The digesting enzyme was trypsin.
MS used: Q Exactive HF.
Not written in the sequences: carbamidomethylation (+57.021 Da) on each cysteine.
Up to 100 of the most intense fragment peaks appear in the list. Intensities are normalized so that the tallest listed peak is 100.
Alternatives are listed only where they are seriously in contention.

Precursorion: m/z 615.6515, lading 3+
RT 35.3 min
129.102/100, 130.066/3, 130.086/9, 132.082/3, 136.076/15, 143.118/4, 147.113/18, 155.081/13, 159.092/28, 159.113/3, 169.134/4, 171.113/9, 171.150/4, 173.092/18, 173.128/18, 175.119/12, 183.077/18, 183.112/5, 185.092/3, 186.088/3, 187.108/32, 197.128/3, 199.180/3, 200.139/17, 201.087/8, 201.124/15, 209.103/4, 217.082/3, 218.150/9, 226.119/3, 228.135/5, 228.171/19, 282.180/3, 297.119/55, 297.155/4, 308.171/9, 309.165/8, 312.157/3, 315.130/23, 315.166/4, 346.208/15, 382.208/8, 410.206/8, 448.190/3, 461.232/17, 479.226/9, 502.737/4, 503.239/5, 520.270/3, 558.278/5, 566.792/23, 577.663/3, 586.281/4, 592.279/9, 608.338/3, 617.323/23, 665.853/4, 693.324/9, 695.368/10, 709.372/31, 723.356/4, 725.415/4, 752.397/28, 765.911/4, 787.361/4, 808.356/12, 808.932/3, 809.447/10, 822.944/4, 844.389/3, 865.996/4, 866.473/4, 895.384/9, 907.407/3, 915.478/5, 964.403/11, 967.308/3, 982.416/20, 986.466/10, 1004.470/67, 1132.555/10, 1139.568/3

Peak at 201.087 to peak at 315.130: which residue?
It works out to 114.043, which fits asparagine (N) (residue mass 114.043).

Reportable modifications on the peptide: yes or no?
No, none.

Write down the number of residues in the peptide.
Length: 18 residues.

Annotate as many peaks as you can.
m/z 147.113: y1
m/z 218.150: y2
m/z 346.208: y4
m/z 461.232: y5
m/z 592.279: y6
m/z 693.324: y7
m/z 808.356: y8
m/z 907.407: y9
m/z 1004.470: y10
m/z 502.737: y10^2
m/z 1132.555: y11
m/z 566.792: y11^2
m/z 665.853: y13^2
m/z 709.372: y14^2
m/z 765.911: y15^2
m/z 822.944: y16^2
m/z 201.087: b2
m/z 315.130: b3
m/z 129.102: y1-H2O
m/z 130.086: y1-NH3
m/z 200.139: y2-H2O
m/z 201.124: y2-NH3
m/z 986.466: y10-H2O
m/z 558.278: y11-NH3^2
m/z 183.077: b2-H2O
m/z 297.119: b3-H2O
m/z 410.206: b4-H2O
m/z 695.368: b7-H2O
m/z 173.092: a2
m/z 159.113: internal SV-CO
m/z 169.134: internal PV-CO
m/z 186.088: internal AN
m/z 187.108: internal SV
m/z 197.128: internal PV
m/z 228.135: internal NL
m/z 228.171: internal VK
m/z 297.155: internal NLS-H2O
m/z 312.157: internal PVD
m/z 315.166: internal NLS
m/z 503.239: y10^2+i

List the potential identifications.
EANLSVVKPVDTMDGAAK - 99%
Likely co-fragmented peptide: SEERTYESIGSGSVFAK (3+), giving b2 217.082, y6 608.338, y8 752.397, b7 895.384, b8 982.416